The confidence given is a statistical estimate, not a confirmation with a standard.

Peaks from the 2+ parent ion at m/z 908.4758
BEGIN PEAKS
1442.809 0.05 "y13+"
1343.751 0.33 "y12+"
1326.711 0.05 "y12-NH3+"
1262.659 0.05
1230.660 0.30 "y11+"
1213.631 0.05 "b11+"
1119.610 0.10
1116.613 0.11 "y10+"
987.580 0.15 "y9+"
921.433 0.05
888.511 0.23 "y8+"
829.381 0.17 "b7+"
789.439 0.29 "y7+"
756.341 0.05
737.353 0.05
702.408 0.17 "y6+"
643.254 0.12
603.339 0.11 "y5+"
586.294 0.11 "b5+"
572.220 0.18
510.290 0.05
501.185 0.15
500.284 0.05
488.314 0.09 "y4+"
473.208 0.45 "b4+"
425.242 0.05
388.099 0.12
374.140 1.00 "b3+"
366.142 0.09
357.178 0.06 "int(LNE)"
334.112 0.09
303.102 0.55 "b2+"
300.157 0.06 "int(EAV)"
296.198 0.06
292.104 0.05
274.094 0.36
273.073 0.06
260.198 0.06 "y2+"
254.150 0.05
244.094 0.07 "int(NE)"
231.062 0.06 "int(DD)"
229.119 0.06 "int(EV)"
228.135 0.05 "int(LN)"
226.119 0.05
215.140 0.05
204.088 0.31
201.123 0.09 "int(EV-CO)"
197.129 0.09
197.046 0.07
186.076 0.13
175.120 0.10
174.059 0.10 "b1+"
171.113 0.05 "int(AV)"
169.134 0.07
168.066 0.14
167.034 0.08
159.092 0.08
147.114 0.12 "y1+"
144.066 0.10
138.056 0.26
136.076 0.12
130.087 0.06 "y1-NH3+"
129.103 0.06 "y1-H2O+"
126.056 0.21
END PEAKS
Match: [Acetyl]-MEAVLNEVVSVDDLLK (prob. 99%)
Modified residues: acetylation on the N-terminus
Elemental formula: C79H134N18O28S
Monoisotopic mass: 1814.9336 Da
Precursor error: +1.9 ppm
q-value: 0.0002
Residues whose order the peaks leave open: D13-L14

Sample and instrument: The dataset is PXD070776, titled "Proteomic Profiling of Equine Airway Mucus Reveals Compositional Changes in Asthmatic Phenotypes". Derived from Equus caballus. Sample conditions: material: airway mucus from bronchoalveolar lavage fluid; extract: Alcian Blue precipitated mucus pellet, FASP tryptic digest. The enzyme used for digestion was trypsin. Fragmentation: HCD; instrument: Q Exactive HF.